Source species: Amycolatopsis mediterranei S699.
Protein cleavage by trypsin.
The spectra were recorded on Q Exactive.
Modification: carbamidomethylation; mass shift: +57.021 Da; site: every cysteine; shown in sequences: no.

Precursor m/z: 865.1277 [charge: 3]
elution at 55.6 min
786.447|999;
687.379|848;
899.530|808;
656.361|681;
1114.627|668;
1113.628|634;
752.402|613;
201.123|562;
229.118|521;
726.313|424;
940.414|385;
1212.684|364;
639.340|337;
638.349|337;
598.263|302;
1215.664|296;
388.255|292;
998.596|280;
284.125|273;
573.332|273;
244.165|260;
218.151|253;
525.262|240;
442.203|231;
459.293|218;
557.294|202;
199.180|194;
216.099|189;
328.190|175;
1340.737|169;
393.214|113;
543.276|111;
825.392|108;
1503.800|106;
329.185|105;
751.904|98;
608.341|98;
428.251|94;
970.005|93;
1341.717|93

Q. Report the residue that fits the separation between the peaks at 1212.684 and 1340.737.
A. The two peaks differ by 128.053; this matches glutamine (Q), residue mass 128.059.

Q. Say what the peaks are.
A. 201.123 -> a2 | 216.099 -> TN internal | 218.151 -> y2 | 229.118 -> b2 | 284.125 -> PAD internal | 328.190 -> b3 | 329.185 -> TNL internal | 388.255 -> y4 | 428.251 -> VTNL internal | 459.293 -> y5 | 525.262 -> b5-H2O | 543.276 -> b5 | 573.332 -> y6 | 598.263 -> PADWQ internal | 638.349 -> b6-H2O | 639.340 -> b6-NH3 | 656.361 -> b6 | 687.379 -> y7 | 786.447 -> y8 | 899.530 -> y9 | 998.596 -> y10 | 1113.628 -> y11 | 1114.627 -> y11 M+1 | 1212.684 -> y12 | 1340.737 -> y13

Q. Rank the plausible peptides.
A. EVVTNLPADWQQVDVLVNNAGLAK
Probability: 99%